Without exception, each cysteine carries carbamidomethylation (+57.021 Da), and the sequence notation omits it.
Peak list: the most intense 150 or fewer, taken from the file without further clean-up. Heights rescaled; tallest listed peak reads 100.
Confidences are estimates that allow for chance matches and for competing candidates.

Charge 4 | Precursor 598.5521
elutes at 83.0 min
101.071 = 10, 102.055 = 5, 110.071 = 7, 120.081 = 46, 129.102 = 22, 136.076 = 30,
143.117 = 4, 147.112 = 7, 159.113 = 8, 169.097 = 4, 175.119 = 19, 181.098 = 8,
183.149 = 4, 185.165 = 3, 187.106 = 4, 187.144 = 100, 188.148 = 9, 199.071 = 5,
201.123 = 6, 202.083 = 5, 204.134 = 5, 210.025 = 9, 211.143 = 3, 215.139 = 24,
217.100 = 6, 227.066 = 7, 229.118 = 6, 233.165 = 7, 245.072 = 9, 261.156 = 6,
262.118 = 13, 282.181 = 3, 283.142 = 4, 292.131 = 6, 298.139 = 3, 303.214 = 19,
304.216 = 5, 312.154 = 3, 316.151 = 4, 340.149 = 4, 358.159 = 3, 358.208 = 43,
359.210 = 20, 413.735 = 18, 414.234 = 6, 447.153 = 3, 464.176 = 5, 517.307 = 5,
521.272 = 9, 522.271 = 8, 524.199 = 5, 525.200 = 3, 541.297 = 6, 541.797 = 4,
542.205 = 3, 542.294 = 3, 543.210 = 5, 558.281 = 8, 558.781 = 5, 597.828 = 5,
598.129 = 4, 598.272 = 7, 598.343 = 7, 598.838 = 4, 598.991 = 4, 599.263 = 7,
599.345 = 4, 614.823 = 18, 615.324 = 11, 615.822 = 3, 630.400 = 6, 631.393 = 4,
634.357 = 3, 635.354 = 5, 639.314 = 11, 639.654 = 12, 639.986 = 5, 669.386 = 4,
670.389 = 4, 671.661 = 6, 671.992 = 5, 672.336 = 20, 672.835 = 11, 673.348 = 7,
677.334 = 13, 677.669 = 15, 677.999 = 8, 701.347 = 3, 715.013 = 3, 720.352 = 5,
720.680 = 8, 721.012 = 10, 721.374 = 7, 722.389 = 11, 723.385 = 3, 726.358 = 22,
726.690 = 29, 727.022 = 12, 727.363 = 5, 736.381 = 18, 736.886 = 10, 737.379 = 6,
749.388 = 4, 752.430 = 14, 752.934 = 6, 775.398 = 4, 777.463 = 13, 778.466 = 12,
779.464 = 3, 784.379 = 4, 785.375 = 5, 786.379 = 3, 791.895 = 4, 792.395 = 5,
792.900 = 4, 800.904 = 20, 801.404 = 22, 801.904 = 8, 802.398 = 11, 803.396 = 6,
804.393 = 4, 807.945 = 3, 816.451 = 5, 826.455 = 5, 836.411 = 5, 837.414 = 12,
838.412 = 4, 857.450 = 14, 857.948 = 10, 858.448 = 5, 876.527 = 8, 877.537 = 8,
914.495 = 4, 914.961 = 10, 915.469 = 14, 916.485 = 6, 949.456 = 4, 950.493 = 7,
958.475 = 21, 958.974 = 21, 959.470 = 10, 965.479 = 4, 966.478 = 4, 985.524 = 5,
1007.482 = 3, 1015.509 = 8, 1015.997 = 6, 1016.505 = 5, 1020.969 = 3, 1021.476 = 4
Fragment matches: 175.119 y1, 413.735 y7^2, 558.281 y10^2, 614.823 y11^2, 672.336 y12^2, 736.381 y13^2, 800.904 y14^2, 857.450 y15^2, 914.961 y16^2, 958.475 y17^2, 639.314 y17^3, 677.334 y18^3, 726.358 y19^3, 215.139 b2, 791.895 y14-18^2, 792.395 y14-17^2, 187.144 a2, 201.123 IS internal, 202.083 NS internal, 229.118 DI internal, 262.118 FN internal, 298.139 SDI-18 internal, 316.151 SDI internal, 340.149 DIE-18 internal, 358.159 DIE internal, 464.176 FNSD internal, 102.055 immonium E, 110.071 immonium H, 120.081 immonium F, 188.148 a2 13C, 414.234 y7^2 13C, 558.781 y10^2 13C, 615.324 y11^2 13C, 615.822 y11^2 13C2, 639.654 y17^3 13C, 639.986 y17^3 13C2, 672.835 y12^2 13C, 677.669 y18^3 13C, 677.999 y18^3 13C2, 726.690 y19^3 13C, 727.022 y19^3 13C2, 727.363 y19^3 13C3, 736.886 y13^2 13C, 792.900 y14-17^2 13C, 801.404 y14^2 13C, 801.904 y14^2 13C2, 857.948 y15^2 13C, 858.448 y15^2 13C2, 915.469 y16^2 13C, 958.974 y17^2 13C, 959.470 y17^2 13C2
Best hit: TLFNSDIEKDISSDTSGHLRR
Conf.: very high, 99%
Modifications: none | Chemical formula: C100H163N31O37 | Intensity explained: 51% | Cleavages seen: 12 of 20 | Order taken from the database: T1-L2, S12-D14, T15-R20

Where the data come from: The material is from Dreissena rostriformis bugensis. Sample conditions: material: digestive gland. For digestion, trypsin was used. The experiment used Q Exactive HF-X as its mass spectrometer.